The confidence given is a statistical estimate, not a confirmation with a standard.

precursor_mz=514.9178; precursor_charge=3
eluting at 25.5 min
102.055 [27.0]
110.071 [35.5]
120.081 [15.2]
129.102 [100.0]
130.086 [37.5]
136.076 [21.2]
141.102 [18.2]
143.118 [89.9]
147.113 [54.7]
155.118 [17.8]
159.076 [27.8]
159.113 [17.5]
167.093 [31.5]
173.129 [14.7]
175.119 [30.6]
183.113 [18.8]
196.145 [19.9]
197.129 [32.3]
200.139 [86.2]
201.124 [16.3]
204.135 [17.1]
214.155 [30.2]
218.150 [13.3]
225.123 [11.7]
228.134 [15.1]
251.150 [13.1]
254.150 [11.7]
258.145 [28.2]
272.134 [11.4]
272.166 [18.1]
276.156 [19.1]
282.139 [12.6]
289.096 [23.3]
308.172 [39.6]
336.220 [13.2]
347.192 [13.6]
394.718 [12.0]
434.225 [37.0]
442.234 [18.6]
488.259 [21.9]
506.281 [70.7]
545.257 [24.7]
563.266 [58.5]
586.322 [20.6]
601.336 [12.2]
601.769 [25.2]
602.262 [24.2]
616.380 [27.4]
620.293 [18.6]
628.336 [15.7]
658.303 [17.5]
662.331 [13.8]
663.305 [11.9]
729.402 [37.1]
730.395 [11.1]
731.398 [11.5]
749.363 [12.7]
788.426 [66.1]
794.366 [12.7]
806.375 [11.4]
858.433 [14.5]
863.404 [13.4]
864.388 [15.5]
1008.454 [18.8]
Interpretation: NIIH[Carbamidomethyl]GSDSVESAEK
P(correct): 65%
Other contenders: NIIHGSD[Carbamidomethyl]SVESAEK (prob. 5%)
Localization is not certain.
Neutral mass: 1541.732 Da
Annotation (first sequence): 147.113 [y1], 276.156 [y2], 347.192 [y3], 434.225 [y4], 563.266 [y5], 282.139 [y5^2+], 662.331 [y6], 749.363 [y7], 864.388 [y8], 1008.454 [y10], 601.769 [y11^2+], 658.303 [y12^2+], 228.134 [b2], 794.366 [b7], 129.102 [y1-H2O], 130.086 [y1-NH3], 258.145 [y2-H2O], 545.257 [y5-H2O], 863.404 [b8-H2O], 200.139 [a2], 102.055 [imm(E)], 110.071 [imm(H)]

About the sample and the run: Sample source (organism): Equus caballus. Experimental condition: material: embryo (conceptus). Peptides were generated by digestion with trypsin. Instrument used: Q Exactive HF. Fragmentation used: HCD.